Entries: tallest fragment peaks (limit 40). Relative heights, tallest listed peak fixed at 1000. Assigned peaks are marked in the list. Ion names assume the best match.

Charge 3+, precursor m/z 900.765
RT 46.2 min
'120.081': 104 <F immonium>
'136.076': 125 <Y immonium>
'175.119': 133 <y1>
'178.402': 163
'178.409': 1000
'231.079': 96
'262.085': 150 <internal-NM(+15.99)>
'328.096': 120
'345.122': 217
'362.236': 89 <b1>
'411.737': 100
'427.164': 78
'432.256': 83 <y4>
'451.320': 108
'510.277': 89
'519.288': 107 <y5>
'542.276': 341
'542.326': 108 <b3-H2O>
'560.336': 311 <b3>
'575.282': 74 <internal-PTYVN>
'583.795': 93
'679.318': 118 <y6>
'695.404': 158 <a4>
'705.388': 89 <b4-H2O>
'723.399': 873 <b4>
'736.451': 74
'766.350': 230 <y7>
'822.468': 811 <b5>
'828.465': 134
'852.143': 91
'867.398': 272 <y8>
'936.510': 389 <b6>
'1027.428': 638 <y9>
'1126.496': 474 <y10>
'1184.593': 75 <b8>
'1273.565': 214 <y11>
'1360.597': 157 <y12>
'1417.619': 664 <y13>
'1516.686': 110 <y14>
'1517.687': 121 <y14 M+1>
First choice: (+304.21)-GPTYVNM(+15.99)TVGSFVC(+57.02)TSC(+57.02)SGSLR - almost certain
Modified residues: a TMTpro tag on the N-terminus, oxidation on M7, carbamidomethylation on C14 and carbamidomethylation on C17 | Elemental formula: C107[13C]7H183N29[15N]2O38S3 | Calculated mass: 2699.2678 Da | Share of listed intensity explained: 71% | Backbone bonds with an ion: 17 of 21 | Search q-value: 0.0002 | Source protein: Arf-GAP domain and FG repeat-containing protein 1 (AGFG1, P52594) | Taxon: Homo sapiens | Neutral mass: 2699.273 Da | Stretches of unproven order: P2-T3, M7-T8, G19-L21

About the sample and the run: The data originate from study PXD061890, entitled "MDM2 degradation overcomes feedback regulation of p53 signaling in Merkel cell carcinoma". Sample from Homo sapiens. enzyme=trypsin. These are HCD spectra acquired on Orbitrap Fusion Lumos.